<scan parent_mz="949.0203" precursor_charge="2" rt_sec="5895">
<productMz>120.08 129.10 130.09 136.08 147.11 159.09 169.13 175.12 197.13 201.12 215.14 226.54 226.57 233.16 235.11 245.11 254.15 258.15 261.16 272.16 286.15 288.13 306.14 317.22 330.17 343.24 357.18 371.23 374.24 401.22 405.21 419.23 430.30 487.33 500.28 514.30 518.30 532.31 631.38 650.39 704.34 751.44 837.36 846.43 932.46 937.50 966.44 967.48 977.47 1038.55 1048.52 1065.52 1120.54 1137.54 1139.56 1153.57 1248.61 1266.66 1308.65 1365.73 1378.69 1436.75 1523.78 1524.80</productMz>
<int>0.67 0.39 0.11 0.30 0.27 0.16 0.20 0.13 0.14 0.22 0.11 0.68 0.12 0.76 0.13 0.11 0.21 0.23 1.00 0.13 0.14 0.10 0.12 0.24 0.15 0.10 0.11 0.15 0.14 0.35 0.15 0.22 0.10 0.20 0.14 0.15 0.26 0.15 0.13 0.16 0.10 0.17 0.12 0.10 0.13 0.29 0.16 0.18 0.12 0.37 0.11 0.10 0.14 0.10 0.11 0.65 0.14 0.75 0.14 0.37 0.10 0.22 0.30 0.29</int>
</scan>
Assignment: FLISAVIDTGETYGIAVK
How sure: 99%
Also possible: none close
Mods: none; Molecular formula: C88H141N19O27; Calculated mass: 1896.0244 Da; Share of listed intensity explained: 63%; Cleavages seen: 14 of 17; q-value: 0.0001
Labelled peaks: 120.08 = immonium F, 129.10 = y1-H2O, 130.09 = y1-NH3, 136.08 = immonium Y, 147.11 = y1, 201.12 = int IS, 233.16 = a2, 254.15 = int ISA-H2O, 258.15 = int SAV, 261.16 = b2, 272.16 = int ISA, 317.22 = y3, 330.17 = int IDT, 371.23 = int ISAV, 374.24 = b3, 405.21 = int YGIA, 430.30 = y4, 487.33 = y5, 514.30 = b5-H2O, 532.31 = b5, 631.38 = b6, 650.39 = y6, 751.44 = y7, 937.50 = y9, 1038.55 = y10, 1153.57 = y11, 1266.66 = y12, 1365.73 = y13, 1436.75 = y14, 1523.78 = y15

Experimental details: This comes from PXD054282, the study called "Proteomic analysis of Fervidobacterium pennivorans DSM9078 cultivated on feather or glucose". The sample comes from Fervidobacterium pennivorans DSM 9078. Experimental condition: strain: DSM 9078; genome: CP003260. The protease used was trypsin. Spectrometer: Orbitrap Exploris 480.